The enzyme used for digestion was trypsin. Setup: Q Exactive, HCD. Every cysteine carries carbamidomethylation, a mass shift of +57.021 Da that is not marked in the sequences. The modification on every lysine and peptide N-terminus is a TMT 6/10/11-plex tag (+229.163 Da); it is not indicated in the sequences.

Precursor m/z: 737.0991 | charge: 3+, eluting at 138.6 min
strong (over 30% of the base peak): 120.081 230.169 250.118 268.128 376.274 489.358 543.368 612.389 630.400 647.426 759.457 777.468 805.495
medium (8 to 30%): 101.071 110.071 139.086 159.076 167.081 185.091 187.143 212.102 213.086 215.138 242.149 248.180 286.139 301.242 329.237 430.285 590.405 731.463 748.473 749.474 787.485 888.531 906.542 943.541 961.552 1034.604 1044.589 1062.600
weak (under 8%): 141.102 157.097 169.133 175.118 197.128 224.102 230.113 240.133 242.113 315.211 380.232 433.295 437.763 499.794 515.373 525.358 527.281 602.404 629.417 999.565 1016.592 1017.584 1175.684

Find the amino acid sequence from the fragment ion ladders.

At charge 3+, a precursor m/z of 737.0991 gives a neutral mass of 2208.275 Da.

y series, read from the C-terminus, starting from water plus a proton (19.018):
y1 376.274: +357.256 = K(+229.16)
y2 489.358: +113.084 = L/I
y3 590.405: +101.047 = T
y4 647.426: +57.021 = G
y5 748.473: +101.047 = T
y6 805.495: +57.022 = G
y7 906.542: +101.047 = T
y8 1034.604: +128.062 = Q
Last y ion to whole peptide (MH+): 1174.68 = a gap, left open

b ladder (N-terminus first), start = proton (1.007):
b1 329.237: +328.230 = V with the terminal +229.16
b2 430.285: +101.048 = T
b3 543.368: +113.083 = L/I
b4 630.400: +87.032 = S
b5 777.468: +147.068 = F
b7 961.552: +184.084 = a gap, perhaps P + S
b8 1062.600: +101.048 = T
b9 1175.684: +113.084 = L/I

Partial sequence: VTLSF[gap 184.084]TLQTGTGTLK. L stands for leucine or isoleucine, which have the same mass.

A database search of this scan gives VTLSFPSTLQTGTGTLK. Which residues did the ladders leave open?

Gap 184.084 -> PS (184.085)
Calculated mass 2208.277 Da; observed 2208.275 Da.

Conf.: 99%
Peak identities: {"y1": 376.274, "y2": 489.358, "y3": 590.405, "y4": 647.426, "y5": 748.473, "y6": 805.495, "y7": 906.542, "y8": 1034.604, "b1": 329.237, "b2": 430.285, "b3": 543.368, "b4": 630.400, "b5": 777.468, "b7": 961.552, "b8": 1062.600, "b9": 1175.684, "y4-H2O": 629.417, "y4-H2O++": 315.211, "y6-H2O": 787.485, "y7-H2O": 888.531, "y8-H2O": 1016.592, "y8-NH3": 1017.584, "b3-H2O": 525.358, "b4-H2O": 612.389, "b5-H2O": 759.457, "b7-H2O": 943.541, "b8-H2O": 1044.589, "a1": 301.242, "a3": 515.373, "a4": 602.404, "a5": 749.474, "internal PS-CO": 157.097, "internal TG": 159.076, "internal PS-H2O": 167.081, "internal PS": 185.091, "internal TL-CO": 187.143, "internal TL-H2O": 197.128, "internal QT-H2O": 212.102, "internal TL": 215.138, "internal QT": 230.113, "internal LQ": 242.149, "internal PST-H2O": 268.128, "internal PST": 286.139, "internal PSTLQ": 527.281, "Q immonium": 101.071, "F immonium": 120.081, "tag ion": 230.169}